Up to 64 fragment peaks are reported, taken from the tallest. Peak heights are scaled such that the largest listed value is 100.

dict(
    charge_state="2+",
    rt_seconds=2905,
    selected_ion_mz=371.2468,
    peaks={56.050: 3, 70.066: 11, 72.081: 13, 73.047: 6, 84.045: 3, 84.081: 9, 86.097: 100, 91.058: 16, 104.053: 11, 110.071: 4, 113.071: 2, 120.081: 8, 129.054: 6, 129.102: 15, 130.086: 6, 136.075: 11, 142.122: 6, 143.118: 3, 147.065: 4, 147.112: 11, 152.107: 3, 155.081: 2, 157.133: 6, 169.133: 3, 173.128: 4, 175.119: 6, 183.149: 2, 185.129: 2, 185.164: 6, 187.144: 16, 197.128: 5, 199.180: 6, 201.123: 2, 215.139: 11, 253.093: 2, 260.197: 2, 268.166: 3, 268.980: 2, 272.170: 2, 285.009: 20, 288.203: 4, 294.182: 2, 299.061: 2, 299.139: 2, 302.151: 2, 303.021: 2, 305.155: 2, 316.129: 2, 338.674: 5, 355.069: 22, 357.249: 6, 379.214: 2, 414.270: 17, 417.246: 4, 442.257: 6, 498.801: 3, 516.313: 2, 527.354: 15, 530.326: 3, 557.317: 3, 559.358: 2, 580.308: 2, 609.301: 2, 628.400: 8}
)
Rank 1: LTIGPLK
Reliability: 99%
Modifications: none | Chemical formula: C35H64N8O9 | Monoisotopic mass: 740.4796 Da | Precursor mass error: -0.8 ppm | Bond coverage: 6 of 6 | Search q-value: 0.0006 | Protein match: Structural maintenance of chromosomes protein (A0A7M6UUX6) | Location: 20-26 | Organism: Nasonia vitripennis
Peak assignments:
ion	m/z
imm. P	70.066
imm. K-NH3	84.081
imm. L/I	86.097
y1-H2O	129.102
y1-NH3	130.086
y1	147.112
int GP	155.081
a2	187.144
b2-H2O	197.128
b2	215.139
y2	260.197
int IGP	268.166
y3	357.249
y4	414.270
y5	527.354
y6	628.400

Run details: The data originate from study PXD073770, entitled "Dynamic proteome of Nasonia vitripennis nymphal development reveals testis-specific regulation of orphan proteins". This sample is of Nasonia vitripennis origin. Protein digestion was performed with trypsin. What were the spectra measured on? Q Exactive HF.